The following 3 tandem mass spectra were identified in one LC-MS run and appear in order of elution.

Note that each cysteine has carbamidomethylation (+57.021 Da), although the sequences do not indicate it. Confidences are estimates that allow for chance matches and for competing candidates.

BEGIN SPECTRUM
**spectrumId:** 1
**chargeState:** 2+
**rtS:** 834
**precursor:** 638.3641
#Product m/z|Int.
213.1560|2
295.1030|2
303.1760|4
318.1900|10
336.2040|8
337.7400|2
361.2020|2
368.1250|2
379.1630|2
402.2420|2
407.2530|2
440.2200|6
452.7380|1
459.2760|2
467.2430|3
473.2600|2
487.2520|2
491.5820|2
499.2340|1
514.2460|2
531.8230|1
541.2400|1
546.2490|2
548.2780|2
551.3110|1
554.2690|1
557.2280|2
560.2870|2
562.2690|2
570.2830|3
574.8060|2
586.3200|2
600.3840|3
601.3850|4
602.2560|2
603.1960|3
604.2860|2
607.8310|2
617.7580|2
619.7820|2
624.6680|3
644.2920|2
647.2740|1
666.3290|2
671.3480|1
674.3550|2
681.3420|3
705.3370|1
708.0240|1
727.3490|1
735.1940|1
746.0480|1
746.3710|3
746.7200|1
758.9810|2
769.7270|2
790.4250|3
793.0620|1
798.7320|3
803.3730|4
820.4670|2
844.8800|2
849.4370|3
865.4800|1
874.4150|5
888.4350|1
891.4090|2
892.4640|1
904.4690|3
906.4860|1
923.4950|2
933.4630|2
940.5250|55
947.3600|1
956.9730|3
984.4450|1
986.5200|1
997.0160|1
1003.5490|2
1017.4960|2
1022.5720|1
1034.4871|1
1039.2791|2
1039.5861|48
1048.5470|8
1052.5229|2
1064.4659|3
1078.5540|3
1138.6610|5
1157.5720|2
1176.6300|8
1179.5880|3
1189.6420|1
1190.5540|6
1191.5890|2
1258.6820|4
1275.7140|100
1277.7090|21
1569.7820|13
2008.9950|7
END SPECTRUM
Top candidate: HVVPNEVVVQR (99%)
What each peak is: 303.1760 y2, 318.1900 b3-H2O, 336.2040 b3, 402.2420 y3, 551.3110 b10++, 600.3840 y5, 923.4950 y8-NH3, 940.5250 y8, 1022.5720 y9-NH3, 1039.5861 y9, 1138.6610 y10, 1275.7140 precursor

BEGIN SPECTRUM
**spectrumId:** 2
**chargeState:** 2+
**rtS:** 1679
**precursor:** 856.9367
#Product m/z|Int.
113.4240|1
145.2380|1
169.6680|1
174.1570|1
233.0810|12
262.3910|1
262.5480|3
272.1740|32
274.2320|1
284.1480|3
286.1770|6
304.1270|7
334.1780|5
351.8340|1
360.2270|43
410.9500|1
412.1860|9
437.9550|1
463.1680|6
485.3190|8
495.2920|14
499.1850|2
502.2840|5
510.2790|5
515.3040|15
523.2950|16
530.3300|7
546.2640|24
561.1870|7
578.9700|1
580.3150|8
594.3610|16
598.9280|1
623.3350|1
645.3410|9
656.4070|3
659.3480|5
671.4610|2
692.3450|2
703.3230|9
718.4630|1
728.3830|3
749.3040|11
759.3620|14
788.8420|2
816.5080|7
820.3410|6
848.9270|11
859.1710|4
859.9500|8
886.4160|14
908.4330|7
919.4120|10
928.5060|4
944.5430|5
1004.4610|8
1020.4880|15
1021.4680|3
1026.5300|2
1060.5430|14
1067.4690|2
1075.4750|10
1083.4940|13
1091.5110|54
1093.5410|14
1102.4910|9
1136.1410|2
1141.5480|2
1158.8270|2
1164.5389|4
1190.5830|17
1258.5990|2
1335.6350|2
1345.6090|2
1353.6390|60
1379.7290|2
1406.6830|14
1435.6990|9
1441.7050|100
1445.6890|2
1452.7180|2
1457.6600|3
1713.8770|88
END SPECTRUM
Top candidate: FLVYVANFDEKDPR (99%)
What each peak is: 272.1740 y2, 334.1780 internal-YVA, 360.2270 b3, 523.2950 b4, 546.2640 y9++, 759.3620 y6, 1020.4880 y8, 1091.5110 y9, 1190.5830 y10, 1335.6350 y11-H2O, 1353.6390 y11, 1435.6990 y12-NH3, 1441.7050 b12, 1452.7180 y12

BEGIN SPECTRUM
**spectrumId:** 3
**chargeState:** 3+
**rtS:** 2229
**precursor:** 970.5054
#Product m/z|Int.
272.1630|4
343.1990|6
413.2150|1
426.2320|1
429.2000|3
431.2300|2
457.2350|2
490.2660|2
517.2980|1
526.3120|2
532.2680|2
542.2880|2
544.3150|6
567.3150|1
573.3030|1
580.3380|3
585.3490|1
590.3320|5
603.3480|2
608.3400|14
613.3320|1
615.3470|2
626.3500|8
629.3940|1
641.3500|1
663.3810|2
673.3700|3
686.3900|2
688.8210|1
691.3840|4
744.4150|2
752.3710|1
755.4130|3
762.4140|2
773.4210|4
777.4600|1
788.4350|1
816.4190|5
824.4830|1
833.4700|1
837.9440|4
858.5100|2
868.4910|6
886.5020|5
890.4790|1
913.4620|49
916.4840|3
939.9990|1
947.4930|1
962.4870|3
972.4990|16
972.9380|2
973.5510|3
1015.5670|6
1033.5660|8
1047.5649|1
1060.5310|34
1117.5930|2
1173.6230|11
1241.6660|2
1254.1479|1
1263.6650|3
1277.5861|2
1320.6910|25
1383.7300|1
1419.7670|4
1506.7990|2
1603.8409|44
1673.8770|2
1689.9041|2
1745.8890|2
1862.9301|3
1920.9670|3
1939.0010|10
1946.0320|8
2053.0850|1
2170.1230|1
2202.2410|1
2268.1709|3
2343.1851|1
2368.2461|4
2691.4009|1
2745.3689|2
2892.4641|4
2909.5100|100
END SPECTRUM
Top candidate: DLEALVTDKSFIGQQFAVGSHVYSVAK (90%)
What each peak is: 429.2000 b4, 542.2880 b5, 567.3150 y5, 641.3500 b6, 752.3710 y14-NH3++, 890.4790 y8, 947.4930 y9, 1117.5930 y11, 1673.8770 y16-NH3, 2053.0850 y19, 2343.1851 b22, 2368.2461 y22, 2745.3689 b26-H2O, 2909.5100 precursor

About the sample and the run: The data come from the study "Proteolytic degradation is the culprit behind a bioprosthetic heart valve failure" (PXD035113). The sample is from Homo sapiens. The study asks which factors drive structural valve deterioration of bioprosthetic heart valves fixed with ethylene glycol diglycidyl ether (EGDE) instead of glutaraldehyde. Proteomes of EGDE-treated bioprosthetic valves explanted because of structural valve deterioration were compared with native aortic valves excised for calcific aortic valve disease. Leaflet tissue homogenised in T-PER with protease inhibitors, acetone precipitation, urea, DTT/iodoacetamide, trypsin digestion, C18 ZipTip desalting; nanoUHPLC C18 (Bruker Fifteen column), timsTOF Pro DDA-PASEF, positive mode. Protein cleavage by trypsin.